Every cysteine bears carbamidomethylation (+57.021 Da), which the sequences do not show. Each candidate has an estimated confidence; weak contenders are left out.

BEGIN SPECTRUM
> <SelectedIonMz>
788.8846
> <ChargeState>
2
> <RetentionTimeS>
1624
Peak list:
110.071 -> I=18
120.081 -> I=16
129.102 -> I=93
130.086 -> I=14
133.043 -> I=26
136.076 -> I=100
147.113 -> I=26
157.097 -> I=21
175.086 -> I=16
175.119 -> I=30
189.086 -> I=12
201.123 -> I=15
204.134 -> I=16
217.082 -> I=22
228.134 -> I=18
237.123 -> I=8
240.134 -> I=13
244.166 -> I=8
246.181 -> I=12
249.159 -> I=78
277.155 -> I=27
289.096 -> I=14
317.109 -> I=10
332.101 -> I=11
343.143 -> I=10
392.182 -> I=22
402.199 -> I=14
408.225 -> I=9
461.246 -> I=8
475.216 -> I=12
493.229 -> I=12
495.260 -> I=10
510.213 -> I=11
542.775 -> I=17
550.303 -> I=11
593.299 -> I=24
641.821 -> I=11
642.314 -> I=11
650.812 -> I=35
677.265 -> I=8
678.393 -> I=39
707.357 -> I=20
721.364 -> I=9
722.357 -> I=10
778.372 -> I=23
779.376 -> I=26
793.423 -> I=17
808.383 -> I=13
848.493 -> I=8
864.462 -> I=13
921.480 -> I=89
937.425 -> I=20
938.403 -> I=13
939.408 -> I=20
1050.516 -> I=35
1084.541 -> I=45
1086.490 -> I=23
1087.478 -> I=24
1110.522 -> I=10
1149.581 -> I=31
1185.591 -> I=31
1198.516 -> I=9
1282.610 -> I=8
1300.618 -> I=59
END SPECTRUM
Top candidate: YLDTYGADKFVER (confidence 99%)
Mods: none | Formula: C72H105N17O23 | Precursor error: -1.4 ppm | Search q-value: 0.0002
Interpreted peaks:
imm. Y	136.076
y8	921.480
a2	249.159
y11	1300.618
y9	1084.541
y5	678.393
y11²⁺	650.812
y10	1185.591
y1	175.119
b2	277.155
y10²⁺	593.299
b3	392.182
int. DT	217.082
y12²⁺	707.357
y6	793.423
y9²⁺	542.775
imm. F	120.081
y7	864.462
b4	493.229
int. DT-CO	189.086
b4-H2O	475.216
y4	550.303
y8²⁺	461.246
y11-H2O	1282.610

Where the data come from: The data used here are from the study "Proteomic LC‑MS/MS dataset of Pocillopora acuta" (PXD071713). The analysed material came from Pocillopora acuta. Sample details: material: whole larvae (pool of 10); time: stage 4 settler. The protease here was trypsin. The spectra come from Q Exactive HF, and fragmentation was by HCD.